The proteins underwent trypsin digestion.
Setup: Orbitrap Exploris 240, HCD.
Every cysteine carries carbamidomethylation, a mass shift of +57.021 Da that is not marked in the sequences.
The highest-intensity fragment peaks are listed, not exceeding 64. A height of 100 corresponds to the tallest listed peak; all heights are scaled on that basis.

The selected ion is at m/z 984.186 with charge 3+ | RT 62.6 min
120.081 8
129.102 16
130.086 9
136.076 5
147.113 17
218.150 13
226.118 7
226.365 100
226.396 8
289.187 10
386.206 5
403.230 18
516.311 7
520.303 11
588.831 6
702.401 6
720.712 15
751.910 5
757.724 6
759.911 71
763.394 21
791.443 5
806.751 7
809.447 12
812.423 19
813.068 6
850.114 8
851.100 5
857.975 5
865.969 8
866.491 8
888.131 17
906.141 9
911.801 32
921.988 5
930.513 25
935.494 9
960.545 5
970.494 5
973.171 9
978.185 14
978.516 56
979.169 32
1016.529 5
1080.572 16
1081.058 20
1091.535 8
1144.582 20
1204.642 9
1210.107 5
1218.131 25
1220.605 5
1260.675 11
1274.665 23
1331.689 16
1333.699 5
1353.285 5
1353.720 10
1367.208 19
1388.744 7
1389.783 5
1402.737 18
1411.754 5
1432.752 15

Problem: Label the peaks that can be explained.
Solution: 147.11 = y1+ +K; 218.15 = y2+ +A; 289.19 = y3+ +A; 403.23 = y4+ +N; 516.31 = y5+ +I; 791.44 = y7+ +QF; 1091.54 = y10+ +GNE; 1220.61 = y11+ +E; 1333.70 = y12+ +L; 1432.75 = y13+ +V; 520.30 = b9++; 588.83 = b10++ +H; 702.40 = b12++ +NI; 759.91 = b13++ +D; 809.45 = b14++ +V; 865.97 = b15++ +L; 930.51 = b16++ +E; 1080.57 = b19++ +GNE; 1144.58 = b20++ +Q; 1218.13 = b21++ +F; 1274.67 = b22++ +I; 1331.69 = b23++ +N; 1367.21 = b24++ +A; 1402.74 = b25++ +A; 129.10 = y1-H2O+; 130.09 = y1-NH3+; 386.21 = y4-NH3+; 1016.53 = y9-H2O+; 921.99 = b16-NH3++; 978.19 = parent-H2O+++; 978.52 = parent-NH3+++; 120.08 = F immonium

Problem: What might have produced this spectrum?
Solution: SRIQVRLGEHNIDVLEGNEQFINAAK, 0.99

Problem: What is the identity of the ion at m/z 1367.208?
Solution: m/z 1367.208 is labelled b24++, which refers to the first 24 residues (SRIQVRLGEHNIDVLEGNEQFINA), charge 2+.